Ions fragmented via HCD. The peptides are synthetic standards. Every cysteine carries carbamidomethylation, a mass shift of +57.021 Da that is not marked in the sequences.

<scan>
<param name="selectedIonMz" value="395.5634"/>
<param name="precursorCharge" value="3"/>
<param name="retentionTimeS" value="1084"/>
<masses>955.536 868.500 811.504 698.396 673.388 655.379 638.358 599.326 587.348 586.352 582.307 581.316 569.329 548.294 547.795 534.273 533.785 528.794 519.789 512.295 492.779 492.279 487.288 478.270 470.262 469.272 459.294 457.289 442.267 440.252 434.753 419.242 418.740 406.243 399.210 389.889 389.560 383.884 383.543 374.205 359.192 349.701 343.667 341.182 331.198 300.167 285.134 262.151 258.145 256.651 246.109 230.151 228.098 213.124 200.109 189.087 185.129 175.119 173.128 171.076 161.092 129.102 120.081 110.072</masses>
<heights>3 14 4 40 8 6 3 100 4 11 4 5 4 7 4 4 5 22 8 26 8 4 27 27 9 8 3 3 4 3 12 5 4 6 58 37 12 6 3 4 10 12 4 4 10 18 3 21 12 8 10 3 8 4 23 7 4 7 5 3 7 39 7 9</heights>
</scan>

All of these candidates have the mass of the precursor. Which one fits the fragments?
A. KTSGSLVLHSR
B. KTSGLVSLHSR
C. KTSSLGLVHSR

Best fit: B

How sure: 99%
Fragment annotation: y1 (175.119) | y2 (262.151) | y3 (399.210) | y3++ (200.109) | y4 (512.295) | y4++ (256.651) | y5 (599.326) | y5++ (300.167) | y6 (698.396) | y6++ (349.701) | y7++ (406.243) | y8 (868.500) | y8++ (434.753) | y9 (955.536) | y9++ (478.270) | y10++ (528.794) | b2 (230.151) | b4 (374.205) | b5 (487.288) | b6 (586.352) | b7 (673.388) | y5-H2O (581.316) | y10-H2O++ (519.789) | b2-NH3 (213.124) | b5-NH3 (470.262) | b6-NH3 (569.329) | b7-H2O (655.379) | a5 (459.294) | precursor-H2O+++ (389.560) | precursor-NH3+++ (389.889) | int(TS-CO) (161.092) | int(TS-H2O) (171.076) | int(TS) (189.087) | int(TSG-H2O) (228.098) | int(TSG) (246.109) | int(SGL) (258.145) | int(TSGL) (359.192) | H immonium (110.072)